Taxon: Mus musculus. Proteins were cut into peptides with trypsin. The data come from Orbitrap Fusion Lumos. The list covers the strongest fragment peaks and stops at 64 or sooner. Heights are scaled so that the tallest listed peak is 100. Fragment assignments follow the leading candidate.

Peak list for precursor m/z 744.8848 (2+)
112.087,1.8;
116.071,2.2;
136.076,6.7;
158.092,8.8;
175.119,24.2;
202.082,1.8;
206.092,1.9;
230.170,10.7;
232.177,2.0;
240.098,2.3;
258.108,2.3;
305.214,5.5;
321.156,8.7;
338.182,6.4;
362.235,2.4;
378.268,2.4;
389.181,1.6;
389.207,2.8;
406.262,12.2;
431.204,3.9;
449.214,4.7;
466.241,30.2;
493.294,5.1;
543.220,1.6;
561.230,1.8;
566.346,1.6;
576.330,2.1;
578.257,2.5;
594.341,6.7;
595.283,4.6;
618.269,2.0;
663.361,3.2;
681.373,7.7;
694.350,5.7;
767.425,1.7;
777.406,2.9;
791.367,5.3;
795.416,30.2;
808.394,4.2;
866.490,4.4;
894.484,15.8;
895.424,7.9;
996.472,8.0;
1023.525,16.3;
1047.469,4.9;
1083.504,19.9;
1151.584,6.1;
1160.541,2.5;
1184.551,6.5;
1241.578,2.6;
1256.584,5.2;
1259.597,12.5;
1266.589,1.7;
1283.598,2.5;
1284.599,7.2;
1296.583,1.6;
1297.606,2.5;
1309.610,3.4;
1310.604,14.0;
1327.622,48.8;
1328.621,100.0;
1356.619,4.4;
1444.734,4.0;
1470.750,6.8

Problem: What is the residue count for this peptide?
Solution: 10 residues.

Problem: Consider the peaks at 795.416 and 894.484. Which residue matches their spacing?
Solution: Taking the difference yields 99.068, in agreement with valine (V), residue mass 99.068.

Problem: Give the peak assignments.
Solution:
y1 +R	175.119
y2 +Y	338.182
y3 +Q	466.241
y4 +E	595.283
y5 +V	694.350
y6 +N	808.394
y7 +S	895.424
y8 +T	996.472
y9 +S	1083.504
b1 +(+304.21)-T	406.262
b2 +S	493.294
b3 +T	594.341
b4 +S	681.373
b5 +N	795.416
b6 +V	894.484
b7 +E	1023.525
b8 +Q	1151.584
y1-NH3	158.092
y2-NH3	321.156
y3-NH3	449.214
y4-NH3	578.257
y6-NH3	791.367
b3-H2O	576.330
b4-H2O	663.361
b5-H2O	777.406
a1	378.268
a3	566.346
a5	767.425
a6	866.490
int(SN)	202.082
int(EQ-H2O)	240.098
int(EQ)	258.108
R-NH3 immonium	112.087
Y immonium	136.076
cleaved tag	305.214

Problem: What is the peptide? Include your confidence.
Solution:
* (+304.21)-TSTSNVEQYR (0.99)